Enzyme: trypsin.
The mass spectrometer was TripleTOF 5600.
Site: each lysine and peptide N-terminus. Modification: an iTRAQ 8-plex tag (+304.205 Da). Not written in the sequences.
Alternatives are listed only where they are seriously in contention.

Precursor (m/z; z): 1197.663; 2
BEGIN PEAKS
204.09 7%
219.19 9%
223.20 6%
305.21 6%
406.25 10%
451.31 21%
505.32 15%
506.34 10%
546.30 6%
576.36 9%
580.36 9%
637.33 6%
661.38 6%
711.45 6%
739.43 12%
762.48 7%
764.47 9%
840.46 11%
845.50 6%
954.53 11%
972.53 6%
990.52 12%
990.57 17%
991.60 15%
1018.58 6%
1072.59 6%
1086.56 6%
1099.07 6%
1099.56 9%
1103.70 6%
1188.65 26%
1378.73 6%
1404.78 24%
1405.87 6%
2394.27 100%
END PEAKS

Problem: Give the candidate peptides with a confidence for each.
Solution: TVAYTNHTVLPEALEK, 99%

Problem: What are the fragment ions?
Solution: 305.21 is whole tag; 406.25 is b1; 451.31 is y1; 505.32 is b2; 576.36 is b3; 580.36 is y2; 637.33 is b9-18(2+); 739.43 is b4; 764.47 is y4; 840.46 is b5; 954.53 is b6; 972.53 is b15(2+); 990.57 is y6; 1188.65 is precursor-18(2+); 1404.78 is b10